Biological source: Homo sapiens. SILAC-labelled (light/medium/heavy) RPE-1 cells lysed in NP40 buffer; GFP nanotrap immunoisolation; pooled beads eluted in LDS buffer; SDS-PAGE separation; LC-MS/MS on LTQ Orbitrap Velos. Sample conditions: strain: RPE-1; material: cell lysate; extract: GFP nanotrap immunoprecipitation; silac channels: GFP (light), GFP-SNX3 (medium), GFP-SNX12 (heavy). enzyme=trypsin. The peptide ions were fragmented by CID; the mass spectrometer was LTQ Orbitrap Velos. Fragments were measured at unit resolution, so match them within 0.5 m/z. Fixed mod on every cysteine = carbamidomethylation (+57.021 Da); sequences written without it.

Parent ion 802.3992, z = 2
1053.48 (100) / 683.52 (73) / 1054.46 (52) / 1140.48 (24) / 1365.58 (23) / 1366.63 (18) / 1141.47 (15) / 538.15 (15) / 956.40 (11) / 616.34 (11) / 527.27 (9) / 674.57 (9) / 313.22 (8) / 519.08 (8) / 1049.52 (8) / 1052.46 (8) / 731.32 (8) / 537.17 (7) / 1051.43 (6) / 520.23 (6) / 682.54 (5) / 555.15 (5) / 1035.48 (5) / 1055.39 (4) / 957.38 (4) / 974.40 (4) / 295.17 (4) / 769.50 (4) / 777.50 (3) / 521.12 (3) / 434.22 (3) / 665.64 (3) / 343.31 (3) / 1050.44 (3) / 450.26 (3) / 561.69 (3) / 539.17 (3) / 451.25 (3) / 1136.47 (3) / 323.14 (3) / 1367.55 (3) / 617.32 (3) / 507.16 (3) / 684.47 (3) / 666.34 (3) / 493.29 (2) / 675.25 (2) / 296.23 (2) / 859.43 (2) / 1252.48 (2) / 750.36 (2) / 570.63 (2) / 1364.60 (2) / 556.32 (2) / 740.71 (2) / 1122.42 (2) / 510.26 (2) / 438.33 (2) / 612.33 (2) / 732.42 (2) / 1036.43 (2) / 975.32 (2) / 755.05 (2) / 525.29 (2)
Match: QNPQSPPQDSSVTSK[Label:2H(4)] [0.90]
Elemental formula: C65H102[2H]4N20O27
Precursor error: +3.2 ppm
Matched intensity: 16%
Bond coverage: 5 of 14
Order taken from the database: Q1-Q4, P6-D9, V12-K15
Peak annotations:
1053.48 (100) unassigned / 683.52 (73) unassigned / 1054.46 (52) unassigned / 1140.48 (24) unassigned / 1365.58 (23) unassigned / 1366.63 (18) unassigned / 1141.47 (15) unassigned / 538.15 (15) b5-NH3 / 956.40 (11) unassigned / 616.34 (11) unassigned / 527.27 (9) a5 / 674.57 (9) unassigned / 313.22 (8) unassigned / 519.08 (8) unassigned / 1049.52 (8) y10 / 1052.46 (8) unassigned / 731.32 (8) b7-H2O / 537.17 (7) b5-H2O / 1051.43 (6) a10 / 520.23 (6) unassigned / 682.54 (5) unassigned / 555.15 (5) b5 / 1035.48 (5) unassigned / 1055.39 (4) unassigned / 957.38 (4) unassigned / 974.40 (4) b9-H2O / 295.17 (4) unassigned / 769.50 (4) unassigned / 777.50 (3) unassigned / 521.12 (3) unassigned / 434.22 (3) unassigned / 665.64 (3) unassigned / 343.31 (3) unassigned / 1050.44 (3) y10 M+1 / 450.26 (3) b4-H2O / 561.69 (3) unassigned / 539.17 (3) b5-NH3 M+1 / 451.25 (3) unassigned / 1136.47 (3) y11 / 323.14 (3) b3-NH3 / 1367.55 (3) unassigned / 617.32 (3) unassigned / 507.16 (3) unassigned / 684.47 (3) unassigned / 666.34 (3) unassigned / 493.29 (2) unassigned / 675.25 (2) unassigned / 296.23 (2) unassigned / 859.43 (2) b8-H2O / 1252.48 (2) unassigned / 750.36 (2) unassigned / 570.63 (2) unassigned / 1364.60 (2) unassigned / 556.32 (2) b5 M+1 / 740.71 (2) unassigned / 1122.42 (2) unassigned / 510.26 (2) unassigned / 438.33 (2) y4 / 612.33 (2) y6 / 732.42 (2) unassigned / 1036.43 (2) unassigned / 975.32 (2) unassigned / 755.05 (2) unassigned / 525.29 (2) y5